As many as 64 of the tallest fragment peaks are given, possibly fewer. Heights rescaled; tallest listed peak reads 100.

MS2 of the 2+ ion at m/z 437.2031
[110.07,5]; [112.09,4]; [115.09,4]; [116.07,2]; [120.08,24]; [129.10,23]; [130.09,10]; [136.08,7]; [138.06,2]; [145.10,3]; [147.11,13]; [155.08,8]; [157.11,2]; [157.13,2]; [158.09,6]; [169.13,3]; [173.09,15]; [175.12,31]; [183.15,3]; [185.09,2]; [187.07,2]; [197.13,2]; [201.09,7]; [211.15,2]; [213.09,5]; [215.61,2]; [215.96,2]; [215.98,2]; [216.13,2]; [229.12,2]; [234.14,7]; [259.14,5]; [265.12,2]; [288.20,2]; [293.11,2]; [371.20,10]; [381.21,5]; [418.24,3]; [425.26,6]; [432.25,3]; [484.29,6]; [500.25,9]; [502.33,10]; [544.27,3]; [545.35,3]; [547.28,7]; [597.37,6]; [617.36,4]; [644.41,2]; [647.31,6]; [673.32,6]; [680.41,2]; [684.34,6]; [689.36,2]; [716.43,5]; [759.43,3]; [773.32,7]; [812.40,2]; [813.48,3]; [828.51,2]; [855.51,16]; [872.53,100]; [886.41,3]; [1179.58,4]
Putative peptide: AEEYFSK (85%); another sequence or form (15%)
Molecular formula: C40H56N8O14
Theoretical neutral mass: 872.3916 Da
Cleavages seen: 5 of 6
Protein match: Large ribosomal subunit protein uL15/eL18 domain-containing protein (LOC100827203, I1H7Z7)
Protein positions: 244-250
Order taken from the database: A1-E2
Fragment assignments: 120.08 = imm. F; 129.10 = y1-H2O; 173.09 = a2; 147.11 = y1; 130.09 = y1-NH3; 234.14 = y2; 201.09 = b2; 136.08 = imm. Y; 673.32 = y5; 381.21 = y3; 544.27 = y4; 216.13 = y2-H2O

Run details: The sample was taken from Brachypodium distachyon. Experimental condition: material: leaf; health: healthy; extract: co-immunoprecipitation eluate, in-gel trypsin digest. Proteolysis was carried out with trypsin. Spectrometer: Q Exactive HF. Processing: isotope clusters collapsed and converted to charge 1; other peaks left as measured.